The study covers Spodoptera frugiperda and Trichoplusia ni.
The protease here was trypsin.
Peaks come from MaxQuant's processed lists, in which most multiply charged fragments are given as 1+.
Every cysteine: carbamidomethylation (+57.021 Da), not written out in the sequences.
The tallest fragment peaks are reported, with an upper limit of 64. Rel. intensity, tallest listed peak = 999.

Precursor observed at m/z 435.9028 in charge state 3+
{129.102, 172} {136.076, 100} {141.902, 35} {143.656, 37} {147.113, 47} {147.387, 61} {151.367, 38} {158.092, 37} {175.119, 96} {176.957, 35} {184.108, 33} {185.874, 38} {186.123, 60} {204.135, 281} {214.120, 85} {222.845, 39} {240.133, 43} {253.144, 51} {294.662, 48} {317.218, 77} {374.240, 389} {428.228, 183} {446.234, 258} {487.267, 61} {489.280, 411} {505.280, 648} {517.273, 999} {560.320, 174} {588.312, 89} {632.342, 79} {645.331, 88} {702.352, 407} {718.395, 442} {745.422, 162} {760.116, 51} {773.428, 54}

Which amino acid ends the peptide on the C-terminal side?
K = lysine.

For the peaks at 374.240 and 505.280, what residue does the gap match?
It works out to 131.040, which fits methionine (M) (residue mass 131.040).

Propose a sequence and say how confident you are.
{"RTTSAAGGVMGLGK": "99%"}

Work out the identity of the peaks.
* 147.113 = y1
* 204.135 = y2
* 317.218 = y3
* 374.240 = y4
* 505.280 = y5
* 253.144 = y5++
* 718.395 = y8
* 446.234 = b4
* 517.273 = b5
* 588.312 = b6
* 294.662 = b6++
* 645.331 = b7
* 702.352 = b8
* 129.102 = y1-H2O
* 186.123 = y2-H2O
* 428.228 = b4-H2O
* 489.280 = a5
* 214.120 = int(GGV)